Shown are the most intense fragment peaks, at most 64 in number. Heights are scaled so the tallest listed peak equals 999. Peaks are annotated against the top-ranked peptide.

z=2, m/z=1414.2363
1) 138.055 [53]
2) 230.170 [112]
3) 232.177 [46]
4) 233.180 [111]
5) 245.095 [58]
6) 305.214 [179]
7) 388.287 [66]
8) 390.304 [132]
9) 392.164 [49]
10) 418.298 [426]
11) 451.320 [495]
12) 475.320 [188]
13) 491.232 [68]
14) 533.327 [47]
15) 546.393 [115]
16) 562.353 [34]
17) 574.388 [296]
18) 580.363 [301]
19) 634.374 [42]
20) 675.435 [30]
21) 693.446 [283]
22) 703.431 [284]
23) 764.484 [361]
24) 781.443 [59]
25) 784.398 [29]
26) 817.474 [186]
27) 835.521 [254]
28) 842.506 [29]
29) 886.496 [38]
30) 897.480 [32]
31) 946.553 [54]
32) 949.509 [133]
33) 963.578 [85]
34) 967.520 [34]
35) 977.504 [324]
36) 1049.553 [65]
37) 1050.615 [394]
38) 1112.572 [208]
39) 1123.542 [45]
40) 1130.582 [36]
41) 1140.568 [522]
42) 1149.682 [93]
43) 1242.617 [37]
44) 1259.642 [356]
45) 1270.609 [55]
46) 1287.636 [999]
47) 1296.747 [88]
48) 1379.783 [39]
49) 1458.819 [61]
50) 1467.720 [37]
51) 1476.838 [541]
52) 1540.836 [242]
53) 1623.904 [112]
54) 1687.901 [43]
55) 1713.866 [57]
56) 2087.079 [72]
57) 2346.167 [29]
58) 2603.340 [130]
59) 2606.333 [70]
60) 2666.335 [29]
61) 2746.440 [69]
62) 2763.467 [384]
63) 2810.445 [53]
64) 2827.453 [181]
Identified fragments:
245.095	internal PM(ox)
305.214	cleaved tag
390.304	a1+
392.164	internal FPM(ox)
418.298	b1+
451.320	y1+
475.320	b2+
491.232	internal PM(ox)FV
546.393	a3+
562.353	y2-H2O+
574.388	b3+
580.363	y2+
675.435	y3-H2O+
693.446	y3+
703.431	b4+
764.484	y4+
817.474	b5+
835.521	y5+
946.553	y6-NH3+
949.509	a6+
963.578	y6+
977.504	b6+
1050.615	y7+
1112.572	a7+
1123.542	b7-NH3+
1140.568	b7+
1149.682	y8+
1259.642	a8+
1270.609	b8-NH3+
1287.636	b8+
1296.747	y9+
1379.783	y10-CH4SO+
1467.720	b10-CH4SO+
1476.838	y11-CH4SO+
1540.836	y11+
1623.904	y12-CH4SO+
1687.901	y12+
1713.866	b12-CH4SO+
2346.167	y18-CH4SO+
2827.453	precursor+
What it could be:
1. (tmtpro)-LGVENC(cam)YFPM(ox)FVSQAALEK(tmtpro) (prob. 99%)
Modified residues: a TMTpro tag on the N-terminus, carbamidomethylation on C6, oxidation on M10 and a TMTpro tag on K19
Precursor mass error: -0.0 ppm
Intensity explained: 83%
Bonds covered: 17 of 18
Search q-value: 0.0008
Protein's organism: Python bivittatus
Observed mass: 2826.458 Da

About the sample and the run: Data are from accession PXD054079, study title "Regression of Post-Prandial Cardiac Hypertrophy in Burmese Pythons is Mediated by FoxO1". organism=Python bivittatus. Conditions of this sample: material: heart ventricle tissue; mixed: pooled feeding timepoints (TMT multiplex). The digesting enzyme was trypsin. Data were collected on Q Exactive HF-X. These are deconvoluted peaks, so an ion of higher charge, the precursor included, can appear at its 1+ m/z.